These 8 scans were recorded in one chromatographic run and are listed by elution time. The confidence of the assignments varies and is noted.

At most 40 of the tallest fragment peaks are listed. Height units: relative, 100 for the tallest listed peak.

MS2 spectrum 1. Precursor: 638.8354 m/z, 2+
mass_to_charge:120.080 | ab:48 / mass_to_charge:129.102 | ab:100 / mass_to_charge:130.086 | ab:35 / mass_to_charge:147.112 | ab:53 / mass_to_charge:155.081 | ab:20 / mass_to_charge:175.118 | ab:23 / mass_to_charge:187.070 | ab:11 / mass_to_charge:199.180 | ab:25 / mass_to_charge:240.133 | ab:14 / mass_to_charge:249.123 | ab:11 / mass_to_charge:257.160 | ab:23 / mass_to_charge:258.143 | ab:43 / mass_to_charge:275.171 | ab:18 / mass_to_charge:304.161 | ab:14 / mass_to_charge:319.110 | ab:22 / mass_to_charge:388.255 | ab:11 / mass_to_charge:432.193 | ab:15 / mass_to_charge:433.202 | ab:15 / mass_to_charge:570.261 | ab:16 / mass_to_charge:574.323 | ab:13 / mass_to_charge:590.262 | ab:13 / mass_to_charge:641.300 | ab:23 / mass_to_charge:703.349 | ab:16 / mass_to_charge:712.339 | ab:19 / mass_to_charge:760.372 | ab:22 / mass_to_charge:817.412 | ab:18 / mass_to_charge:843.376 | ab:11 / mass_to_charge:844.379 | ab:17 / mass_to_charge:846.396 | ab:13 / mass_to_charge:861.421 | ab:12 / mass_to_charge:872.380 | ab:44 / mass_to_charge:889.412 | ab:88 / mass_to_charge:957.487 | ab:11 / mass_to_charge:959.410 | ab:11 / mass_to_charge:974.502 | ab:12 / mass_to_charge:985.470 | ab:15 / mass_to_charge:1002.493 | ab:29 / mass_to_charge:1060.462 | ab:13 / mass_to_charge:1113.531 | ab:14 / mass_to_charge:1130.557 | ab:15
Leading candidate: (carb)-RNEFLGELQK [55%]
Fragment assignments: imm(F) (120.080) | y(1)-H2O (129.102) | y(1)-NH3 (130.086) | y(1) (147.112) | int GE (187.070) | y(2)-H2O (257.160) | y(2)-NH3 (258.143) | y(2) (275.171) | y(3) (388.255) | y(5) (574.323) | b(4) (590.262) | b(5) (703.349) | b(6) (760.372) | a(7) (861.421) | b(7)-NH3 (872.380) | b(7) (889.412) | a(8) (974.502) | b(8)-NH3 (985.470) | b(8) (1002.493) | b(9)-NH3 (1113.531) | b(9) (1130.557)

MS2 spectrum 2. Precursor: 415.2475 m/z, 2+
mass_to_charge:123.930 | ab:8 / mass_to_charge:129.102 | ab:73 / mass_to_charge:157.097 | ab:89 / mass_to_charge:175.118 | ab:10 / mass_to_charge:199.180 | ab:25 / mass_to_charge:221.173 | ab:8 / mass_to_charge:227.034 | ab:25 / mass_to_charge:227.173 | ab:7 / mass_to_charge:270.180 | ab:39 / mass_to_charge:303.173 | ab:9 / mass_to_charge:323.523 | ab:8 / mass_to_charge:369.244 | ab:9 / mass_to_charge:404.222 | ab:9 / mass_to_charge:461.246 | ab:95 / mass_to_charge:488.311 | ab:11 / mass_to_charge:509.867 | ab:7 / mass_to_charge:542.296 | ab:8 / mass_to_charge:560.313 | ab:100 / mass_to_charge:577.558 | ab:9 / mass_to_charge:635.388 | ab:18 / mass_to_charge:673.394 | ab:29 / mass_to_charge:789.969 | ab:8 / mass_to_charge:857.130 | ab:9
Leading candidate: (carb)-LIVGTAGR [90%]
From protein: Mitotic checkpoint protein BUB3 (BUB3, O43684)
Fragment assignments: a(1) (129.102) | b(1) (157.097) | y(1) (175.118) | b(2) (270.180) | y(3) (303.173) | b(3) (369.244) | y(4) (404.222) | y(5) (461.246) | y(6)-H2O (542.296) | y(6) (560.313) | y(7) (673.394)

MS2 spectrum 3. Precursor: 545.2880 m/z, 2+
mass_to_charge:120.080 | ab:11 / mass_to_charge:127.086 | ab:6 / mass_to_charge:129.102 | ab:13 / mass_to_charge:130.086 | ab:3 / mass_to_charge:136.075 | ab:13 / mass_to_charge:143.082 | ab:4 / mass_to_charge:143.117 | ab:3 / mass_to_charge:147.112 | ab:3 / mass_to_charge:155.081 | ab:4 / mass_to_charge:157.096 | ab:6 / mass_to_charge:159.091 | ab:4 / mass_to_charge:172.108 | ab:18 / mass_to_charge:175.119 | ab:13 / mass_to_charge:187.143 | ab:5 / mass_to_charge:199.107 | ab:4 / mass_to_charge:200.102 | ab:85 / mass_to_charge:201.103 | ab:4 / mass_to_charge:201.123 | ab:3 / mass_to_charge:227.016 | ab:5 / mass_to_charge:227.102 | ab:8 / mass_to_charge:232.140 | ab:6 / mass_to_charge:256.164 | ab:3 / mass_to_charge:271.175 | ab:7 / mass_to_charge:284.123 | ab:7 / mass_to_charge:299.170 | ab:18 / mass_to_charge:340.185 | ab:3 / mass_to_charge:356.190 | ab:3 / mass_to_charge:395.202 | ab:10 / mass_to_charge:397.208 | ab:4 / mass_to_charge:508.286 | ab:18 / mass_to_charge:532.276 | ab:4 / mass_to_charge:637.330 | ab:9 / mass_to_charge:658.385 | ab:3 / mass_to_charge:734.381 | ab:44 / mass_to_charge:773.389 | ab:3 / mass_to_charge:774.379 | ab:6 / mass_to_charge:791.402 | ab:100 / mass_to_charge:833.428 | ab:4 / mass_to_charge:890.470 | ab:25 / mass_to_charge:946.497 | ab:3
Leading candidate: (carb)-GVVGPELYGR [85%]
From protein: Epiplakin (EPPK1, P58107)
Fragment assignments: int GP-CO (127.086) | int VG-CO (129.102) | imm(Y) (136.075) | int GP (155.081) | int VG (157.096) | a(2) (172.108) | y(1) (175.119) | int PE-CO (199.107) | b(2) (200.102) | int PE (227.102) | y(2) (232.140) | int VVG (256.164) | a(3) (271.175) | int GPE (284.123) | b(3) (299.170) | int PEL (340.185) | b(4) (356.190) | y(3) (395.202) | int GPEL (397.208) | y(4) (508.286) | y(5) (637.330) | y(6) (734.381) | y(7)-H2O (773.389) | y(7)-NH3 (774.379) | y(7) (791.402) | y(8) (890.470)

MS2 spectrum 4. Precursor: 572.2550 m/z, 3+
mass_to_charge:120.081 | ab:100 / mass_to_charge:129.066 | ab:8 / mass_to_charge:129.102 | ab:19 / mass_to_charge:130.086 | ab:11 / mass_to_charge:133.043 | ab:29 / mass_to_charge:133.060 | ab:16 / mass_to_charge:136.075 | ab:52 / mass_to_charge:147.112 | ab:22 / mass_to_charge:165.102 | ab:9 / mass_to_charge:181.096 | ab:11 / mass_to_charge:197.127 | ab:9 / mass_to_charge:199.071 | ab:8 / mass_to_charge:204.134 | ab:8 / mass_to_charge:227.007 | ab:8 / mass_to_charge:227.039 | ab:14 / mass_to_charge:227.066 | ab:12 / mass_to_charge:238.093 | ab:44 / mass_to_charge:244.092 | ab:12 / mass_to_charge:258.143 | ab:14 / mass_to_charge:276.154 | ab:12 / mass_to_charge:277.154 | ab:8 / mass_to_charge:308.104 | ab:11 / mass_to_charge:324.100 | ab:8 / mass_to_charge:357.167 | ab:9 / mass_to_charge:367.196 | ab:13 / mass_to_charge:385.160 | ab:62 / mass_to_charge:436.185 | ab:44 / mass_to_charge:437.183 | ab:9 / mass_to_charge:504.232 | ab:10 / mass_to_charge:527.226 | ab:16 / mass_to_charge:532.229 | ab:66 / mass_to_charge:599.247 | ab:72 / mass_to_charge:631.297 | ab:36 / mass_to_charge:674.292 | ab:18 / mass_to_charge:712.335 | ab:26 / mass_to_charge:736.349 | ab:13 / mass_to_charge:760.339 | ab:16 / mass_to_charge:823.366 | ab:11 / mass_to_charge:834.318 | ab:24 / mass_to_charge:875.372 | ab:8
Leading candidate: (carb)-GHFFVEDQIYC(cam)EK [90%]
From protein: PDZ and LIM domain protein 1 (PDLIM1, O00151)
Fragment assignments: imm(F) (120.081) | y(1)-H2O (129.102) | y(1)-NH3 (130.086) | imm(C(cam)) (133.043) | imm(Y) (136.075) | y(1) (147.112) | b(2) (238.093) | int DQ (244.092) | y(2)-H2O (258.143) | y(2) (276.154) | int IY (277.154) | int YC(cam) (324.100) | a(3) (357.167) | b(3) (385.160) | y(3) (436.185) | int IYC(cam) (437.183) | a(4) (504.232) | b(4) (532.229) | y(4) (599.247) | b(5) (631.297) | y(5) (712.335) | b(6) (760.339) | y(6)-NH3 (823.366) | b(7) (875.372)

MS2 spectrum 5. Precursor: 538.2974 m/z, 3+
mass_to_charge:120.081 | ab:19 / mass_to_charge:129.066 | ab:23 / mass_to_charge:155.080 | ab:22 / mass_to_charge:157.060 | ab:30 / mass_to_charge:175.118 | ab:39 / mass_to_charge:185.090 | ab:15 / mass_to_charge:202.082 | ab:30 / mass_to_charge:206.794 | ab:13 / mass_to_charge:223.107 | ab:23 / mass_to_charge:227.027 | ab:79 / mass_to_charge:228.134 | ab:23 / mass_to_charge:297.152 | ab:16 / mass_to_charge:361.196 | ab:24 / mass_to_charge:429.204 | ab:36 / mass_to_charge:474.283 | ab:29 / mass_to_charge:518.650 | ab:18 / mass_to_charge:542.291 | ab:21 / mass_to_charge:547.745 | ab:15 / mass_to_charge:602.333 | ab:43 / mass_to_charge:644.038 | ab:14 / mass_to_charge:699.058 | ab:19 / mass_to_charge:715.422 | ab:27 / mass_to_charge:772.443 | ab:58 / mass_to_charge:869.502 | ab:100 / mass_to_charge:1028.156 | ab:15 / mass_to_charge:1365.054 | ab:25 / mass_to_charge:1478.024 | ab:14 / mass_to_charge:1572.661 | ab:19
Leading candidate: (cam)-GSLNITTPGLQIWR [75%]
Fragment assignments: int PG (155.080) | y(1) (175.118) | b(2) (202.082) | int LN (228.134) | b(3)-H2O (297.152) | y(2) (361.196) | b(4) (429.204) | y(3) (474.283) | b(5) (542.291) | y(4) (602.333) | y(5) (715.422) | y(6) (772.443) | y(7) (869.502)

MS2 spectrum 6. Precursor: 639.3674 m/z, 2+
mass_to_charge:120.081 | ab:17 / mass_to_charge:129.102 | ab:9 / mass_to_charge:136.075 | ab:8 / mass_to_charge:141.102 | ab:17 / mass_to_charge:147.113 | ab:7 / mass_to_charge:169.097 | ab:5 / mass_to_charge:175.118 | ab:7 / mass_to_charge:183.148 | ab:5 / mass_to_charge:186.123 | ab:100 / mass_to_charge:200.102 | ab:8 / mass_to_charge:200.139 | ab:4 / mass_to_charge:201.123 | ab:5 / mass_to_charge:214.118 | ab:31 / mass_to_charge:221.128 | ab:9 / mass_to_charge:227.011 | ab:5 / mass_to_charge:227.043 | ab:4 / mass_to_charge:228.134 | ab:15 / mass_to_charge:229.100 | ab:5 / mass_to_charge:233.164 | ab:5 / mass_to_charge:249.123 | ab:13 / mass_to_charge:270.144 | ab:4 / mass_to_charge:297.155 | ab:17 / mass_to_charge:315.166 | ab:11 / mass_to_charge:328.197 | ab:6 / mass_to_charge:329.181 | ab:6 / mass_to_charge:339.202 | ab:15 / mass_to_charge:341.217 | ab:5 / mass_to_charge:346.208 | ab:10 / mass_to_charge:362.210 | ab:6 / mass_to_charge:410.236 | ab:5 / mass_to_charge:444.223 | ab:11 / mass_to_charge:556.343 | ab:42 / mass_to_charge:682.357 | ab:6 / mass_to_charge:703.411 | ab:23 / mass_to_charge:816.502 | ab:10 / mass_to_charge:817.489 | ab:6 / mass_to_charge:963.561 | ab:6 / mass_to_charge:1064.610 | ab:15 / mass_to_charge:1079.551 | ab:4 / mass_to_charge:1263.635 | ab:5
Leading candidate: (cam)-GVTFLFPIQAK [70%]
Fragment assignments: imm(F) (120.081) | y(1)-H2O (129.102) | y(1) (147.113) | a(2) (186.123) | int QA (200.102) | y(2)-H2O (200.139) | y(2)-NH3 (201.123) | b(2) (214.118) | int TF-CO (221.128) | int TF (249.123) | b(3)-H2O (297.155) | b(3) (315.166) | y(3)-H2O (328.197) | y(3)-NH3 (329.181) | int PIQ (339.202) | y(3) (346.208) | int PIQA (410.236) | b(4)-H2O (444.223) | y(5) (556.343) | y(6) (703.411) | y(7) (816.502) | y(8) (963.561) | y(9) (1064.610)

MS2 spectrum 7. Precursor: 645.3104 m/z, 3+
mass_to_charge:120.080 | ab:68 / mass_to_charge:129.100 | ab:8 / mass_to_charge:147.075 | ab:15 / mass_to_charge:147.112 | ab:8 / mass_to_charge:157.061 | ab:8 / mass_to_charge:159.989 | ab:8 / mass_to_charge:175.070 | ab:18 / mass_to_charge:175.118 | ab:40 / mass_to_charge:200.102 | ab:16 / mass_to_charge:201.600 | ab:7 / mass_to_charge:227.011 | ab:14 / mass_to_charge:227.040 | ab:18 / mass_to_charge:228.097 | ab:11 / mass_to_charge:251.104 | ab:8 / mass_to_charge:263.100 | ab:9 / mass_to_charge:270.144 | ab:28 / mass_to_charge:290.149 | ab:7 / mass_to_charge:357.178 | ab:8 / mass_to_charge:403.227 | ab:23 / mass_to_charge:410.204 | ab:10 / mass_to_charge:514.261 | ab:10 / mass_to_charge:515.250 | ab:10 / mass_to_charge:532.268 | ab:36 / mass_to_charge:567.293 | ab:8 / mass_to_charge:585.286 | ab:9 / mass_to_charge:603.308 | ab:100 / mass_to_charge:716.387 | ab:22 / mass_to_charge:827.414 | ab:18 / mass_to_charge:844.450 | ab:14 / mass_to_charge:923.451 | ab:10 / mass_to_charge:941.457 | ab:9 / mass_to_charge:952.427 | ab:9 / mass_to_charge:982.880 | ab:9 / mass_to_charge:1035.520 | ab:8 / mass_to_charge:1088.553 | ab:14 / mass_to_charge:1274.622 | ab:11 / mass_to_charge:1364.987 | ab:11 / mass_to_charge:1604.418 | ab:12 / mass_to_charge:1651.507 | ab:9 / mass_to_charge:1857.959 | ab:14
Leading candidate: SSLS(-h2o)SAQADFNQLAELDR [30%] / SSLSSAQAD(-h2o)FNQLAELDR [25%] / SSLSS(-h2o)AQADFNQLAELDR [25%]
Fragment assignments for the first candidate: imm(F) (120.080) | a(2) (147.075) | b(2)-H2O (157.061) | b(2) (175.070) | y(1) (175.118) | int AQ (200.102) | int S(-h2o)SA (228.097) | int DF (263.100) | b(3)-H2O (270.144) | y(2) (290.149) | b(4) (357.178) | y(3) (403.227) | y(4)-H2O (514.261) | b(6) (515.250) | y(4) (532.268) | y(5) (603.308) | y(6) (716.387) | y(7)-NH3 (827.414) | y(7) (844.450) | y(8)-NH3 (941.457) | y(9)-NH3 (1088.553) | y(11)-NH3 (1274.622)

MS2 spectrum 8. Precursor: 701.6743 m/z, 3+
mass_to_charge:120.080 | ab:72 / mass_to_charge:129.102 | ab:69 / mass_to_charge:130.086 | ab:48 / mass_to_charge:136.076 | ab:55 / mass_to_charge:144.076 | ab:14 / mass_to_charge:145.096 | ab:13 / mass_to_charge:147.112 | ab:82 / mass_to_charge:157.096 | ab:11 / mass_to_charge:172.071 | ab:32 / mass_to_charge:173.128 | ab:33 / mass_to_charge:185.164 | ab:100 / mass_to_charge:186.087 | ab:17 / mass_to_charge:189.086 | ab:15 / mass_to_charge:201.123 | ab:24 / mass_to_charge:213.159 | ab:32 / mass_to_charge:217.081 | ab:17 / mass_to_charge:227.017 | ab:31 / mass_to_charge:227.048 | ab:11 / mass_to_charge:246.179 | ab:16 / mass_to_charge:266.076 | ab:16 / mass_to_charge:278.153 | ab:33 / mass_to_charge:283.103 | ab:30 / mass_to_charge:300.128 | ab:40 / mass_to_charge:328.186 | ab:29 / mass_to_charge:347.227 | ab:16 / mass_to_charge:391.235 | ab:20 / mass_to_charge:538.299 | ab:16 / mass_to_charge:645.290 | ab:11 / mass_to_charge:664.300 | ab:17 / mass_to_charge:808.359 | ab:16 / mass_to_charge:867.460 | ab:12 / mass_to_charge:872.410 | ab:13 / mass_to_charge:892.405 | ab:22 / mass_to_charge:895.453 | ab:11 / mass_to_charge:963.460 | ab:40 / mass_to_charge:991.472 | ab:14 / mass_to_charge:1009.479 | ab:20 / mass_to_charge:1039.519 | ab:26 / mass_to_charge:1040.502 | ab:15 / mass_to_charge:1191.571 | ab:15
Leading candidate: NGQLAASVETAGDSELFLMK, carrying a sodium ion in place of a proton (+21.982 Da) at an undetermined site [40%]
Fragment assignments: imm(F) (120.080) | y(1)-H2O (129.102) | y(1)-NH3 (130.086) | a(2) (144.076) | y(1) (147.112) | b(2) (172.071) | y(2) (278.153) | b(3)-NH3 (283.103) | b(3) (300.128) | y(3) (391.235) | y(4) (538.299) | y(7) (867.460) | b(9) (892.405) | y(9) (1039.519)

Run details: Source species: Homo sapiens. The sample: strain: HepG2-NTCP-K7; material: cell extract; time: 5 min; extract: streptavidin bead pull-down, urea elution. The sample was digested using trypsin. The instrument in this experiment was Orbitrap Exploris 480; ions were fragmented by HCD.